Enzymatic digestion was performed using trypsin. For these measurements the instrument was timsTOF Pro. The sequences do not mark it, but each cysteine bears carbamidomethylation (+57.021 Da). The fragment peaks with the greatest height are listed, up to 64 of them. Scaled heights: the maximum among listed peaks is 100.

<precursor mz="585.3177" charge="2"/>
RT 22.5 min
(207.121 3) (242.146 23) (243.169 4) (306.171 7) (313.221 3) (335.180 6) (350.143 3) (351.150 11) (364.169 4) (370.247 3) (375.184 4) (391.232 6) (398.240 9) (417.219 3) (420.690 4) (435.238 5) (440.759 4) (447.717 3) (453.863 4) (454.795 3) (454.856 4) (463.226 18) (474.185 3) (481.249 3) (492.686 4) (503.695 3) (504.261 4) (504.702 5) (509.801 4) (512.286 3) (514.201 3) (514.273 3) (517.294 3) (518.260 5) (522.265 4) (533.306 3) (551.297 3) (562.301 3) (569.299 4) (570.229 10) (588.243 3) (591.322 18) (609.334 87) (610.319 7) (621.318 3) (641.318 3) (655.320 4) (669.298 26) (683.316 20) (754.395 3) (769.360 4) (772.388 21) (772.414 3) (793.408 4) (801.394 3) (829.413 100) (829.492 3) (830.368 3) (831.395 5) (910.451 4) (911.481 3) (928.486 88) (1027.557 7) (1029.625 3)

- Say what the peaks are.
  512.286 (y4), 609.334 (y5 +P), 772.388 (y6 +Y), 829.413 (y7 +G), 928.486 (y8 +V), 1027.557 (y9 +V), 514.273 (y9(2+)), 242.146 (b3 +AAV), 398.240 (b5 +VG), 910.451 (b9), 243.169 (y2-NH3), 591.322 (y5-H2O), 754.395 (y6-H2O), 370.247 (a5), 350.143 (PHD internal), 463.226 (PHDI internal)

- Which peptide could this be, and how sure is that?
  #1 AAVVGYPHDIK (confidence 0.99)

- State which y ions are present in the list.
  y4, y5, y6, y7, y8 and y9.